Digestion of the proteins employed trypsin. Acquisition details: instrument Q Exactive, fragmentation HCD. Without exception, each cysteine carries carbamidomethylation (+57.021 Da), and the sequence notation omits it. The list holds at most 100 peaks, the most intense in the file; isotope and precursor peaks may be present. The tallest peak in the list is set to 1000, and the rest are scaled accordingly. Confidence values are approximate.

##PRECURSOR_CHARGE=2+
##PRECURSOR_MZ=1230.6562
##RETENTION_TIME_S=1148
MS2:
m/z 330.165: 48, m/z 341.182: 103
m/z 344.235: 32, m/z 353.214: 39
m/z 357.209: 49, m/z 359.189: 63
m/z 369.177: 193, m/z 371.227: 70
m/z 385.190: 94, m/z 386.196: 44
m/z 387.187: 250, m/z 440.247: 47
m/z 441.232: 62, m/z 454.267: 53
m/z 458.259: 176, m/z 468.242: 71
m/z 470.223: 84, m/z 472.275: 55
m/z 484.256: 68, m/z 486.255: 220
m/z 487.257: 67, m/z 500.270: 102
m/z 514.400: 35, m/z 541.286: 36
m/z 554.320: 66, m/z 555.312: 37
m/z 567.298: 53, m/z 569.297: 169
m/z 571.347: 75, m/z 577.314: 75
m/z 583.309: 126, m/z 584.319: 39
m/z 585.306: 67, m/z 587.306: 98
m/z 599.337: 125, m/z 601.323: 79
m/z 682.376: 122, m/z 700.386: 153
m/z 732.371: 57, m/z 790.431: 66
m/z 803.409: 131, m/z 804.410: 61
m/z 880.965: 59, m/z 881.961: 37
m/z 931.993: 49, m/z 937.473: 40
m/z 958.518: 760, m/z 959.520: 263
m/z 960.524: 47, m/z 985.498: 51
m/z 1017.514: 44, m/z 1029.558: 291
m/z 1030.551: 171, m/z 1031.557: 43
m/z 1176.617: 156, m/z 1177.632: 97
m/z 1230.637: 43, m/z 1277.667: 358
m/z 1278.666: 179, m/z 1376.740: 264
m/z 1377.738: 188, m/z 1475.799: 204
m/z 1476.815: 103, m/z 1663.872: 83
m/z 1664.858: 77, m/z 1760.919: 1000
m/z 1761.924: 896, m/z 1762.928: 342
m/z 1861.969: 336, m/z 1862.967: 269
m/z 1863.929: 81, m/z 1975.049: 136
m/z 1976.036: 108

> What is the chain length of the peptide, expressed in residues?
Residue count: 24.

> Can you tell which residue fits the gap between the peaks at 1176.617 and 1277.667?
Observed difference: 101.050. Matching residue: threonine (T). Residue mass: 101.048.

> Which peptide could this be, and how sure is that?
VETGVITPGMVVTFAPANVTTEVK (0.99)

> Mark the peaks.
y17	1760.92
y17 13C	1761.92
y9	958.52
y12	1277.67
y17 13C2	1762.93
y18	1861.97
y10	1029.56
y18 13C	1862.97
y13	1376.74
y9 13C	959.52
b4	387.19
b5	486.26
y14	1475.80
b4-18	369.18
y13 13C	1377.74
y12 13C	1278.67
y4-18	458.26
y11	1176.62
b7	700.39
y19	1975.05
b6	599.34
b7-18	682.38
y19 13C	1976.04
y14 13C	1476.82
internal PGMV	385.19
y16	1663.87
a6	571.35
y5	577.31
b5-18	468.24
internal TGVI	371.23
internal PGMVV	484.26
b5 13C	487.26
internal PGMVVT	585.31
y7	790.43
a4	359.19
y17^2+	880.97
b10	985.50
y3-18	357.21
b3	330.17
y9 13C2	960.52
internal PGMV 13C	386.20

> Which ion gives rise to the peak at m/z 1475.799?
The ion y14 accounts for m/z 1475.799: the last 14 residues (VVTFAPANVTTEVK), charge 1+.

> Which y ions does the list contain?
y5, y7, y9, y10, y11, y12, y13, y14, y16, y17, y18 and y19.

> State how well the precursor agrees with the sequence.
-0.1 ppm, based on a calculated m/z of 1230.6564.

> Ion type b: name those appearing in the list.
b3, b4, b5, b6, b7 and b10.